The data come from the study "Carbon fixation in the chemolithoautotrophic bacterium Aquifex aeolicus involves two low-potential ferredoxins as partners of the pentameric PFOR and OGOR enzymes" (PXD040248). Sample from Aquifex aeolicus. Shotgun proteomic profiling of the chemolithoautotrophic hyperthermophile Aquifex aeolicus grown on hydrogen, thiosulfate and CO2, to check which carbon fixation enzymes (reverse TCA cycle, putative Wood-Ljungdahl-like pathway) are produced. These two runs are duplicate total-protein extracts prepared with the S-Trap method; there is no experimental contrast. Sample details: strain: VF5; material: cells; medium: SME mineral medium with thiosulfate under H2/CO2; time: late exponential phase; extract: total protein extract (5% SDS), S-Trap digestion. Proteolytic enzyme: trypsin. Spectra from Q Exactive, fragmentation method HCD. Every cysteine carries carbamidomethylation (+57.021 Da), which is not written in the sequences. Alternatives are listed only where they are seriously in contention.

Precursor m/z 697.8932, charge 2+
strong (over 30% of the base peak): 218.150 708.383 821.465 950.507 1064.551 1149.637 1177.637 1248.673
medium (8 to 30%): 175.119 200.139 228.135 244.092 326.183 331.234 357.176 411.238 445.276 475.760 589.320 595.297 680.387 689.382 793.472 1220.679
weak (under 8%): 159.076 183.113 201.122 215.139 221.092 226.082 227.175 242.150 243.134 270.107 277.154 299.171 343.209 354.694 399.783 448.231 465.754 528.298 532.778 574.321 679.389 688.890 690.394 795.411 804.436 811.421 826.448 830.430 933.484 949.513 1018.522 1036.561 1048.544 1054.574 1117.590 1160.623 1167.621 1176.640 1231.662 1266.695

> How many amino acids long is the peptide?
Residue count: 11.

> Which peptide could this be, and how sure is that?
RYQFIIENLAK, 99%

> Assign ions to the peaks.
1064.551 is b8; 950.507 is b7; 218.150 is y2; 708.383 is b5; 821.465 is b6; 1248.673 is b10; 1177.637 is b9; 1149.637 is a9; 1220.679 is y10-H2O; 689.382 is p-NH3++; 445.276 is y4; 244.092 is internal-EN; 589.320 is b9++; 331.234 is y3; 595.297 is b4; 475.760 is b7++; 228.135 is internal-NL; 200.139 is y2-H2O; 357.176 is internal-IEN; 411.238 is b6++; 680.387 is a5; 793.472 is a6; 532.778 is b8++; 243.134 is internal-IE; 354.694 is b5++; 574.321 is y5; 688.890 is p-H2O++; 1036.561 is a8; 804.436 is b6-NH3; 201.122 is y2-NH3; 226.082 is internal-EN-H2O; 227.175 is internal-II; 215.139 is internal-IE-CO; 448.231 is b3; 933.484 is b7-NH3; 299.171 is internal-NLA

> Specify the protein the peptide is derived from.
Large ribosomal subunit protein uL3 (rplC, O66431), residues 222 to 232.

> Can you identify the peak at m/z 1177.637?
m/z 1177.637: b9, the first 9 residues (RYQFIIENL), charge 1+.